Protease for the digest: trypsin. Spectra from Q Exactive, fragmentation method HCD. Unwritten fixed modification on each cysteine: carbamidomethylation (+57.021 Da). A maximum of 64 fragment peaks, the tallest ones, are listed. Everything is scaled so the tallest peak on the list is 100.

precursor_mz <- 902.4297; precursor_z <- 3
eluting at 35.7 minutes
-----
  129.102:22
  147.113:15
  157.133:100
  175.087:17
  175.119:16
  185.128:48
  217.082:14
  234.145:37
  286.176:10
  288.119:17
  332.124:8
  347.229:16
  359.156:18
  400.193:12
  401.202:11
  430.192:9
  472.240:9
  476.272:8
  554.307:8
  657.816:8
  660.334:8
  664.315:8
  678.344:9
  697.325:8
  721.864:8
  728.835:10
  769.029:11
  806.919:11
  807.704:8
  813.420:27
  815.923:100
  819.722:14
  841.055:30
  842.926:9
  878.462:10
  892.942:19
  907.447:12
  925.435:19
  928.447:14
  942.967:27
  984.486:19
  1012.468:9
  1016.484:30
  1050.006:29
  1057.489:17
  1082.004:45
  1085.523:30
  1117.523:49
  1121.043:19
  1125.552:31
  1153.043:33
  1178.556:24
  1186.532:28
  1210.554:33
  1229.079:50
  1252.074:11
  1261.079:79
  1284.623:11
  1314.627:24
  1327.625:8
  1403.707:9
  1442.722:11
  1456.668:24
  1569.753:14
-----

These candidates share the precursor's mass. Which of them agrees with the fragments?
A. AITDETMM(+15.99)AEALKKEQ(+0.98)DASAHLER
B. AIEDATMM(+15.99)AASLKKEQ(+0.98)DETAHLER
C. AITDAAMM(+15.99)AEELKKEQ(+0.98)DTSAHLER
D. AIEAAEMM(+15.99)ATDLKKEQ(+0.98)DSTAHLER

Option C: AITDAAMM(+15.99)AEELKKEQ(+0.98)DTSAHLER. The b and y ions that match come to 9 for A, 6 for B, 23 for C and 12 for D.

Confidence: very likely
Labelled peaks: a2 at 157.133; y22^2 at 1261.079; y22-64^2 at 1229.079; y19^2 at 1117.523; b2 at 185.128; y18^2 at 1082.004; y20^2 at 1153.043; y21^2 at 1210.554; y19-64^2 at 1085.523; y17^2 at 1016.484; y22^3 at 841.055; y18-64^2 at 1050.006; y10 at 1186.532; y7 at 813.420; y16^2 at 942.967; y11 at 1314.627; y21-64^2 at 1178.556; y20-64^2 at 1121.043; y17-64^2 at 984.486; internal-TDAA at 359.156; internal-TDA at 288.119; y9 at 1057.489; y1 at 175.119; y8 at 928.447; internal-TD at 217.082; y15^2 at 907.447; b4 at 401.202; y22-18^2 at 1252.074; y12 at 1442.722; b3 at 286.176; y14^2 at 842.926; b5 at 472.240; y11^2 at 657.816; y12^2 at 721.864; y4 at 554.307